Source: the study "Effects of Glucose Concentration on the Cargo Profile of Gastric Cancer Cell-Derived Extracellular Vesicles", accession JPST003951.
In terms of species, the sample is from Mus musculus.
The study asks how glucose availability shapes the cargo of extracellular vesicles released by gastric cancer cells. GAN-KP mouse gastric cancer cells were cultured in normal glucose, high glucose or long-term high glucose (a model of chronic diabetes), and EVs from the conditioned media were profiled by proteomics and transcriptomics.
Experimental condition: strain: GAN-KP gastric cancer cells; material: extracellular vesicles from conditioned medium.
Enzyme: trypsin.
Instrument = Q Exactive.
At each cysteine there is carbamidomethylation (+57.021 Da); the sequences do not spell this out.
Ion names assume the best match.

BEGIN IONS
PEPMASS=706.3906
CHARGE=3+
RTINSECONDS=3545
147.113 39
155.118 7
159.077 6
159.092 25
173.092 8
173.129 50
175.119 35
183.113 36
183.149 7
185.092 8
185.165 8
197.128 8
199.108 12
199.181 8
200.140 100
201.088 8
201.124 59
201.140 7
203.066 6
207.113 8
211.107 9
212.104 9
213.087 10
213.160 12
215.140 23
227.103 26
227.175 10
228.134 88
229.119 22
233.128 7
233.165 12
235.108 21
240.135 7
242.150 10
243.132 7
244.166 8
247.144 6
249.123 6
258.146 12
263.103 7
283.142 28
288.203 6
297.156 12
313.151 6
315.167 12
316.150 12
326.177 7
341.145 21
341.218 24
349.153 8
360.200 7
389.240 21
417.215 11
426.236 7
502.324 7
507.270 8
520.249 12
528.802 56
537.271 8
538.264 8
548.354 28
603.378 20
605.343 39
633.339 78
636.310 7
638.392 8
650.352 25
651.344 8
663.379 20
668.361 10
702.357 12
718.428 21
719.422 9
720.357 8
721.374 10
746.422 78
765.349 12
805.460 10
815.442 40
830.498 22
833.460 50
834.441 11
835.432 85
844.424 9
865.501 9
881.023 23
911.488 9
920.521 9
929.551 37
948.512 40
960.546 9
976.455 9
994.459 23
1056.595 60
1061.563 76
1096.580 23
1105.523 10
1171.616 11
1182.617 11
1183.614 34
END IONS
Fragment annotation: 147.113 (y1+), 389.240 (y3+), 502.324 (y4+), 603.378 (y5+), 830.498 (y7+), 1056.595 (y9+), 528.802 (y9++), 1171.616 (y10+), 520.249 (b4+), 633.339 (b5+), 746.422 (b6+), 833.460 (b7+), 1061.563 (b9+), 258.146 (y2-H2O+), 815.442 (b7-H2O+), 605.343 (a5+), 718.428 (a6+), 805.460 (a7+), 316.150 (internal SLD), 341.145 (internal PEN), 668.361 (internal PENLTL)
Ranked matches:
1) AREYLISLDPENLTLLEK (firm, 99%)
Precursor mass error: +4.0 ppm | Intensity explained: 34% | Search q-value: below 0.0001 | Protein's organism: Mus musculus | Neutral mass: 2116.150 Da